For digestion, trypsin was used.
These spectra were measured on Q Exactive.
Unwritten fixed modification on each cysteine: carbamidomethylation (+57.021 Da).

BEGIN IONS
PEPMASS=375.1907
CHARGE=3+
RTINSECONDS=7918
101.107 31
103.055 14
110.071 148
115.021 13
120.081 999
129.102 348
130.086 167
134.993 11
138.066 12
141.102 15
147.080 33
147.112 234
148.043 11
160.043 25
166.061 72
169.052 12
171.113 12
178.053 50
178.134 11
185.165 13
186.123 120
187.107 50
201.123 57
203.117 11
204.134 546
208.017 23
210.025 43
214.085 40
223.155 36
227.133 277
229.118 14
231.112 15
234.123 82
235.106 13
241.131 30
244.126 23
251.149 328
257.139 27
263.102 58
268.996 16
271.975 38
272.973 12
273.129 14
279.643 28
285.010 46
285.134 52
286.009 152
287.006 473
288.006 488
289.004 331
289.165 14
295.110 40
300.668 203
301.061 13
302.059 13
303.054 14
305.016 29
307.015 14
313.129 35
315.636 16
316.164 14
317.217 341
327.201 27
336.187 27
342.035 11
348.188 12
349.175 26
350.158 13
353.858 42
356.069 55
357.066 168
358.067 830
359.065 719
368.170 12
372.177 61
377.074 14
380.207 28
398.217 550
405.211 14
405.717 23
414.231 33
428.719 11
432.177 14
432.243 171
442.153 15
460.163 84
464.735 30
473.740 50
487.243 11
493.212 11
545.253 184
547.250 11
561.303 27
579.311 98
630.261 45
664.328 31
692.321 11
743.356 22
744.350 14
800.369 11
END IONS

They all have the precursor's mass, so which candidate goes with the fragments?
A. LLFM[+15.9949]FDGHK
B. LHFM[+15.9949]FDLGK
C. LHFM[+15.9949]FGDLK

Answer: B
A count of matched b and y ions gives 1 for A, 10 for B and 8 for C.

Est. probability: 0.99
Fragment matches: 101.11 imm(K) | 110.07 imm(H) | 120.08 imm(F) | 129.10 y1-H2O | 130.09 y1-NH3 | 147.11 y1 | 186.12 y2-H2O | 187.11 y2-NH3 | 204.13 y2 | 223.16 a2 | 251.15 b2 | 273.13 b4++ | 317.22 y3 | 353.86 p-CH4SO+++ | 380.21 b3-H2O | 398.22 b3 | 414.23 y4-H2O | 432.24 y4 | 545.25 b4 | 561.30 y5-H2O | 579.31 y5 | 664.33 a5 | 692.32 b5